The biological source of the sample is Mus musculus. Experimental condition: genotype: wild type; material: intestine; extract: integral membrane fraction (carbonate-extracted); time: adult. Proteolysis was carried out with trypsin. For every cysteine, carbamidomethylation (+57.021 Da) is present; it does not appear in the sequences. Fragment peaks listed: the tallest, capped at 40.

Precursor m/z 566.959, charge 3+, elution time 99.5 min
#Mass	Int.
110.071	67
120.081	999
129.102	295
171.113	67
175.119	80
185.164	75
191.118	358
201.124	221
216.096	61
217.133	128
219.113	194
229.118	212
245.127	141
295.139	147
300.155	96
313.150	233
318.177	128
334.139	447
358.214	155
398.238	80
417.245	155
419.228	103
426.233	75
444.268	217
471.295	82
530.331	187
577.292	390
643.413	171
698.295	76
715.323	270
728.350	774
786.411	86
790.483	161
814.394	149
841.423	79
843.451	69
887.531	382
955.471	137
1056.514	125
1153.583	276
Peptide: FADIVPTNLPHMTSR
Confidence in the match: 99%
PTMs: none | Calculated mass: 1697.8559 Da | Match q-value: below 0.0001 | Organism: Mus musculus | Observed mass: 1697.855 Da | Stretches of unproven order: F1-A2, I4-V5, N8-L9, P10-S14
Ions assigned: {"110.071": "immonium H", "120.081": "immonium F", "175.119": "y(1)", "191.118": "a(2)", "201.124": "DI-CO internal", "216.096": "TN internal", "219.113": "b(2)", "229.118": "DI internal", "245.127": "y(2)-NH3", "295.139": "PTN-H2O internal", "300.155": "ADI internal", "313.150": "PTN internal", "334.139": "b(3)", "426.233": "PTNL internal", "577.292": "y(10)²⁺", "728.350": "y(6)", "955.471": "y(8)", "1056.514": "y(9)", "1153.583": "y(10)"}
Another precursor seems to contribute: VKEDENVPFLLVGNK (3+), giving y(3) 318.177, y(4) 417.245, y(5) 530.331, y(6) 643.413, b(6) 715.323, y(7) 790.483, b(7) 814.394, y(8) 887.531